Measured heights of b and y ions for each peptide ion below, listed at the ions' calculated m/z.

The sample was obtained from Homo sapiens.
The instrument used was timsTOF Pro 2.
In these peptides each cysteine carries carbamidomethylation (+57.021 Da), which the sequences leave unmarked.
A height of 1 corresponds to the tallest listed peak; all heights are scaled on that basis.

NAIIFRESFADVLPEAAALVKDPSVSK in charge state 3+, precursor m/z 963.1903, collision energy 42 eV
420.245 / 0.39 y4 | 466.253 / 0.49 b8²⁺ | 517.298 / 0.64 y5 | 593.346 / 0.50 y12²⁺ | 632.820 / 0.56 b11²⁺ | 706.393 / 0.70 y14²⁺ | 738.896 / 0.37 b13²⁺ | 760.420 / 0.54 y7 | 762.935 / 0.49 y15²⁺ | 859.488 / 0.40 y8
905.501 / 0.49 y18²⁺ | 958.499 / 0.90 b18²⁺ | 972.572 / 0.36 y9 | 1015.041 / 0.33 b19²⁺ | 1043.609 / 0.27 y10 | 1078.568 / 0.25 b9 | 1087.073 / 0.41 y21²⁺ | 1114.647 / 0.05 y11 | 1186.136 / 1.00 b22²⁺ | 1363.700 / 0.05 b12
1411.779 / 0.40 y14 | 1476.785 / 0.36 b13

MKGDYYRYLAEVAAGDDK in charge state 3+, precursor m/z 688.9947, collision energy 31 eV
260.143 / 1.00 b2 | 262.140 / 0.33 y2 | 338.169 / 0.44 y7²⁺ | 434.188 / 0.27 y4 | 505.225 / 0.45 y5 | 576.262 / 0.19 y6 | 576.283 / 0.30 y11²⁺ | 595.787 / 0.40 b9²⁺ | 631.305 / 0.46 b10²⁺ | 654.333 / 0.60 y12²⁺
675.331 / 0.32 y7 | 695.827 / 0.37 b11²⁺ | 735.865 / 0.17 y13²⁺ | 745.361 / 0.38 b12²⁺ | 780.879 / 0.25 b13²⁺ | 804.373 / 0.21 y8 | 816.398 / 0.40 b14²⁺ | 874.910 / 0.30 y15²⁺ | 875.411 / 0.28 y9 | 902.422 / 0.37 b16²⁺
903.421 / 0.64 y16²⁺ | 959.936 / 0.57 b17²⁺ | 967.468 / 0.33 y17²⁺ | 988.495 / 0.21 y10

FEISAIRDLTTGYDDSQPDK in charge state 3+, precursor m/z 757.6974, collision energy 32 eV
277.118 / 0.48 b2 | 359.193 / 0.26 y3 | 390.202 / 0.27 b3 | 477.234 / 0.33 b4 | 484.204 / 0.12 y8²⁺ | 523.287 / 0.26 b9²⁺ | 548.271 / 0.17 b5 | 563.238 / 0.39 y10²⁺ | 573.811 / 0.23 b10²⁺ | 574.283 / 0.02 y5
613.762 / 0.37 y11²⁺ | 624.335 / 0.27 b11²⁺ | 652.846 / 0.24 b12²⁺ | 689.310 / 0.17 y6 | 734.378 / 0.06 b13²⁺ | 791.891 / 0.28 b14²⁺ | 804.337 / 0.25 y7 | 805.868 / 0.15 y14²⁺ | 862.410 / 0.29 y15²⁺ | 897.929 / 0.16 y16²⁺
932.484 / 0.12 b8 | 941.445 / 1.00 y17²⁺ | 956.950 / 0.27 b17²⁺ | 967.400 / 0.22 y8 | 997.987 / 0.37 y18²⁺ | 1024.422 / 0.17 y9 | 1045.568 / 0.13 b9 | 1062.508 / 0.36 y19²⁺ | 1062.990 / 0.10 b19²⁺ | 1125.469 / 0.28 y10
1146.615 / 0.03 b10 | 1226.517 / 0.23 y11 | 1247.663 / 0.22 b11 | 1304.684 / 0.16 b12

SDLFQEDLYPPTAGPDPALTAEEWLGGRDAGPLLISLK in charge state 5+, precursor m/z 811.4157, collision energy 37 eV
316.150 / 0.38 b3 | 460.313 / 0.55 y4 | 463.219 / 0.59 b4 | 573.397 / 0.53 y5 | 591.277 / 0.70 b5 | 620.375 / 0.59 y12²⁺ | 648.885 / 0.57 y13²⁺ | 705.427 / 0.62 y14²⁺ | 720.320 / 0.38 b6 | 798.467 / 1.00 y15²⁺
835.347 / 0.30 b7 | 840.555 / 0.20 y8 | 862.988 / 0.74 y16²⁺ | 927.510 / 0.41 y17²⁺ | 948.431 / 0.33 b8 | 963.028 / 0.40 y18²⁺ | 1013.552 / 0.46 y19²⁺ | 1026.619 / 0.39 y10 | 1105.613 / 0.32 y21²⁺ | 1111.494 / 0.39 b9
1154.139 / 0.54 y22²⁺ | 1211.652 / 0.51 y23²⁺

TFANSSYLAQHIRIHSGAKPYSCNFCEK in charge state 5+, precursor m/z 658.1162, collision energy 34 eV
320.160 / 0.60 b3 | 583.254 / 0.34 y4 | 602.742 / 1.00 y9²⁺ | 697.297 / 0.43 y5 | 730.818 / 0.71 y12²⁺ | 774.334 / 0.39 y13²⁺ | 857.328 / 0.44 y6 | 942.479 / 0.53 b17²⁺ | 944.360 / 0.25 y7 | 1033.999 / 0.38 y17²⁺
1204.476 / 0.58 y9

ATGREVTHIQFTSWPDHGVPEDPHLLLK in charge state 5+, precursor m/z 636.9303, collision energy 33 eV
312.216 / 0.23 y5²⁺ | 360.742 / 0.56 y6²⁺ | 373.281 / 0.15 y3 | 418.255 / 0.20 y7²⁺ | 426.720 / 0.28 b8²⁺ | 483.262 / 0.25 b9²⁺ | 486.365 / 0.15 y4 | 515.257 / 0.15 b5 | 531.303 / 0.25 y9²⁺ | 547.291 / 1.00 b10²⁺
614.326 / 0.13 b6 | 620.825 / 0.17 b11²⁺ | 623.424 / 0.07 y5 | 671.349 / 0.14 b12²⁺ | 714.865 / 0.19 b13²⁺ | 715.373 / 0.19 b7 | 720.477 / 0.18 y6 | 783.917 / 0.20 y14²⁺ | 807.905 / 0.17 b14²⁺ | 835.504 / 0.18 y7
852.432 / 0.15 b8 | 913.945 / 0.12 b16²⁺ | 964.546 / 0.06 y8 | 965.516 / 0.08 b9 | 982.474 / 0.17 b17²⁺ | 1010.985 / 0.19 b18²⁺ | 1060.519 / 0.20 b19²⁺ | 1061.599 / 0.17 y9 | 1093.575 / 0.09 b10 | 1217.689 / 0.05 y11
1231.080 / 0.19 b22²⁺ | 1240.643 / 0.05 b11 | 1279.607 / 0.17 b23²⁺ | 1354.748 / 0.05 y12 | 1428.723 / 0.08 b13

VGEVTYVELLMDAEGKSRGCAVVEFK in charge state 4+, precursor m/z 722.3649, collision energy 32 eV
286.140 / 0.51 b3 | 294.181 / 0.53 y2 | 385.208 / 0.95 b4 | 423.224 / 0.52 y3 | 486.256 / 0.44 b5 | 522.292 / 0.58 y4 | 640.843 / 0.60 y11²⁺ | 669.353 / 0.90 y12²⁺ | 748.388 / 0.68 b7 | 769.393 / 0.44 y14²⁺
826.907 / 0.44 y15²⁺ | 867.935 / 0.25 b16²⁺ | 877.430 / 0.30 b8 | 892.427 / 0.73 y16²⁺ | 911.451 / 1.00 b17²⁺ | 948.969 / 0.51 y17²⁺ | 989.501 / 0.67 b18²⁺ | 990.514 / 0.07 b9 | 1005.511 / 0.13 y18²⁺ | 1070.032 / 0.37 y19²⁺
1119.567 / 0.45 y20²⁺ | 1201.098 / 0.38 y21²⁺ | 1251.622 / 0.55 y22²⁺ | 1537.779 / 0.25 y14

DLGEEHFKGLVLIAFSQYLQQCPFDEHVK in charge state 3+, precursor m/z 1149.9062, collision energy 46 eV
512.283 / 0.73 y4 | 580.264 / 1.00 y9²⁺ | 761.917 / 0.61 b14²⁺ | 782.367 / 0.82 y12²⁺ | 835.451 / 0.34 b15²⁺ | 871.431 / 0.50 y7 | 956.447 / 0.22 b8 | 1031.462 / 0.57 y8 | 1081.070 / 0.87 b19²⁺ | 1159.520 / 0.73 y9
1209.129 / 0.60 b21²⁺ | 1246.636 / 0.75 y21²⁺ | 1287.579 / 0.41 y10 | 1289.144 / 0.63 b22²⁺ | 1310.683 / 0.15 y22²⁺ | 1411.205 / 0.58 b24²⁺ | 1452.747 / 0.27 y24²⁺

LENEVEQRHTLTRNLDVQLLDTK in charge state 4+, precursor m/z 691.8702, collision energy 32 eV
248.160 / 0.94 y2 | 476.271 / 0.70 y4 | 585.288 / 0.43 b5 | 589.356 / 1.00 y5 | 618.802 / 0.88 b10²⁺ | 675.344 / 0.35 b11²⁺ | 714.330 / 0.09 b6 | 816.483 / 0.56 y7 | 974.995 / 0.76 b16²⁺ | 998.490 / 0.74 b8
1088.559 / 0.90 b18²⁺

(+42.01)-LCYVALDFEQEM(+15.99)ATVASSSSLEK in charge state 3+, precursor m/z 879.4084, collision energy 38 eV
389.239 / 0.55 y3 | 476.271 / 0.34 y4 | 563.304 / 0.53 y5 | 650.336 / 0.40 y6 | 678.322 / 0.11 y13²⁺ | 737.368 / 0.60 y7 | 742.351 / 0.75 y14²⁺ | 808.405 / 0.88 y8 | 880.406 / 0.22 y16²⁺ | 937.920 / 0.60 y17²⁺
994.462 / 0.67 y18²⁺ | 1029.980 / 1.00 y19²⁺ | 1079.515 / 0.38 y20²⁺ | 1079.558 / 0.65 y11 | 1161.046 / 0.41 y21²⁺ | 1241.062 / 0.24 y22²⁺ | 1355.636 / 0.42 y13 | 1483.694 / 0.19 y14

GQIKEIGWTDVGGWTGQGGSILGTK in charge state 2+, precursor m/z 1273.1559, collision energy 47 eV
1128.568 / 1.00 b10 | 1204.632 / 0.13 y12 | 1261.654 / 0.85 y13 | 1417.743 / 0.28 y15 | 1633.818 / 0.65 y17

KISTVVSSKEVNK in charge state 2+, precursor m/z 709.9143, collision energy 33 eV
360.224 / 0.67 y3 | 489.267 / 0.63 y4 | 529.334 / 0.26 b5 | 628.403 / 1.00 b6 | 704.394 / 0.71 y6 | 715.435 / 0.77 b7 | 791.426 / 0.64 y7 | 802.467 / 0.64 b8 | 890.494 / 0.54 y8 | 1059.604 / 0.43 b10
1090.610 / 0.93 y10 | 1158.673 / 0.65 b11 | 1177.642 / 0.45 y11

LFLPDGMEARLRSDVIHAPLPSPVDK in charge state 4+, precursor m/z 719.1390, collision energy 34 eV
361.208 / 0.86 y3 | 374.244 / 0.66 b3 | 426.745 / 1.00 y8²⁺ | 471.297 / 0.53 b4 | 642.346 / 0.78 y6 | 643.345 / 0.24 b6 | 700.379 / 0.67 b12²⁺ | 755.430 / 0.34 y7 | 774.385 / 0.94 b7 | 801.409 / 0.81 b14²⁺
852.483 / 0.98 y8 | 903.428 / 0.69 b8 | 976.015 / 0.83 b17²⁺ | 1011.533 / 0.55 b18²⁺ | 1250.652 / 0.58 y23²⁺

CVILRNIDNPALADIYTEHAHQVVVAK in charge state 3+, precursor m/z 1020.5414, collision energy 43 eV
494.788 / 0.64 y9²⁺ | 549.790 / 0.87 b9²⁺ | 559.309 / 0.63 y10²⁺ | 633.835 / 1.00 b11²⁺ | 690.377 / 0.74 b12²⁺ | 780.473 / 0.36 y7 | 783.409 / 0.64 b14²⁺ | 840.939 / 0.65 y15²⁺ | 851.510 / 0.86 y8 | 921.483 / 0.36 b16²⁺
984.530 / 0.72 b8 | 988.569 / 0.95 y9 | 1098.572 / 0.43 b9 | 1322.669 / 0.53 b23²⁺ | 1678.895 / 0.07 b15